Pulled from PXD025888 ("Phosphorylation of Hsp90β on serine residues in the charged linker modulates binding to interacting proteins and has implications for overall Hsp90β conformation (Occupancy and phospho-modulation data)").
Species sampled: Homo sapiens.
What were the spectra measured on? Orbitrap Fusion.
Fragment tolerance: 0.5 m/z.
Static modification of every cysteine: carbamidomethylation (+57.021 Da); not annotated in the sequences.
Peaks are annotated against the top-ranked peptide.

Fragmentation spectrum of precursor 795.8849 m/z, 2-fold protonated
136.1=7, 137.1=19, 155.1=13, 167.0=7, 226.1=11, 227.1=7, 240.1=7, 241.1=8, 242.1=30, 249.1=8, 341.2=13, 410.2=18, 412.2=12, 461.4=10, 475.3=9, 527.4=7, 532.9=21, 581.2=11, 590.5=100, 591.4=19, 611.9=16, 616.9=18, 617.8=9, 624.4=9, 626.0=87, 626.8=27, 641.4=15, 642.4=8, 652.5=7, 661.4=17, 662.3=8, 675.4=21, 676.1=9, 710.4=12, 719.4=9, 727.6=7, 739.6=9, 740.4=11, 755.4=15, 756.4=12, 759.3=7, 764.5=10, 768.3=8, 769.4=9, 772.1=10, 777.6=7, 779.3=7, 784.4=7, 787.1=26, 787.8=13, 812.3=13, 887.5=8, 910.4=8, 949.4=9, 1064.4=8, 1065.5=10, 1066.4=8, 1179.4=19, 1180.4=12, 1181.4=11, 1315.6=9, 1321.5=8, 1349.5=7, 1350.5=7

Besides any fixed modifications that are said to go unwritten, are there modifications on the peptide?
The answer is yes: a heavy SILAC label on R1 and a heavy SILAC label on K14.

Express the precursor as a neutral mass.
With 1.00728 as the proton mass, (m/z − 1.00728) × 2 = 1589.755 Da.

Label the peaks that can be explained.
590.5  b10^2+
626.0  b11^2+
242.1  y2
787.1  p-H2O^2+
532.9  b9^2+
675.4  b12^2+
137.1  y1-H2O
1179.4  b10
410.2  b3
755.4  b6
812.3  b7
155.1  y1
341.2  y3
1180.4  b10 M+1
412.2  y4
624.4  b5
475.3  b8^2+ or y9-H2O^2+
949.4  b8
1321.5  a12
1064.4  b9
779.3  y7
1349.5  b12
784.4  a7
1350.5  b12 M+1
527.4  y5

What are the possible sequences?
R(+10)QDTLMGHDDAVSK(+8) (prob. 99%)

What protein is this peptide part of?
Protein FAN (NSMAF, Q92636), residues 706 to 719.

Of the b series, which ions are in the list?
b3, b5, b6, b7, b8, b9, b10, b11 and b12.

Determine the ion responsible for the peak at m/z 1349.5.
That peak, m/z 1349.5, is b12: the first 12 residues (RQDTLMGHDDAV), charge 1+.

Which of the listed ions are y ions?
y1, y2, y3, y4, y5 and y7.